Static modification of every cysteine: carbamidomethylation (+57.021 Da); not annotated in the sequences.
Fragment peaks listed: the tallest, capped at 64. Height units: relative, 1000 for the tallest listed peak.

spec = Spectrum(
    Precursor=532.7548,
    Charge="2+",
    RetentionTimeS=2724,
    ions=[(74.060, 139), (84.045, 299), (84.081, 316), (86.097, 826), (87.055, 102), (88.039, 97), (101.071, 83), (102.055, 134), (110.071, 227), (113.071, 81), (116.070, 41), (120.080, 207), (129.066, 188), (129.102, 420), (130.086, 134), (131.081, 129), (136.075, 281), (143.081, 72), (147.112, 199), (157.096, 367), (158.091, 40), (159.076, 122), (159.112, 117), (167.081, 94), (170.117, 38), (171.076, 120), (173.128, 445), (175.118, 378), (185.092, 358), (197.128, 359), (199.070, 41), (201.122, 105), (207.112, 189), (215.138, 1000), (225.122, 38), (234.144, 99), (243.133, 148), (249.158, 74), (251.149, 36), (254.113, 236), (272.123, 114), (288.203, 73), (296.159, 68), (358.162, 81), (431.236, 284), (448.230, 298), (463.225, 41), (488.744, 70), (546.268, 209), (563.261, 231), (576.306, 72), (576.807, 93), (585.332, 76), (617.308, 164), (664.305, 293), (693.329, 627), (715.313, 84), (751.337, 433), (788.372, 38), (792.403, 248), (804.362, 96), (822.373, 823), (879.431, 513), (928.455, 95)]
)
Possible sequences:
#1 EIASTDCLR: 0.99
Modified residues: only the fixed ones
Precursor error: -1.7 ppm
Intensity explained: 40%
Cleavages seen: 7 of 8
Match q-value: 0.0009
Species: Mytilus edulis
Order not fixed by the main ion series: E1-I2
Labelled peaks: 175.118: y1 | 288.203: y2 | 448.230: y3 | 563.261: y4 | 664.305: y5 | 751.337: y6 | 822.373: y7 | 243.133: b2 | 158.091: y1-NH3 | 804.362: y7-H2O | 225.122: b2-H2O | 296.159: b3-H2O | 102.055: a1 | 215.138: a2 | 74.060: T immonium | 84.045: E-H2O immonium | 86.097: L/I immonium | 88.039: D immonium

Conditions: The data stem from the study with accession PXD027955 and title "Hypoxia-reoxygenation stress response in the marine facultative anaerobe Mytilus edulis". Species: Mytilus edulis. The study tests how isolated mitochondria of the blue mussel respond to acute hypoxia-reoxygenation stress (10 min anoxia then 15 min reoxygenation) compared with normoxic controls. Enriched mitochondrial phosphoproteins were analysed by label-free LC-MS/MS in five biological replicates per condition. Sample details: material: digestive gland mitochondria; extract: phosphoprotein enrichment; treatment: hypoxia-reoxygenation (10 min anoxia, 15 min reoxygenation). The digestion used trypsin. Spectrometer: Q Exactive.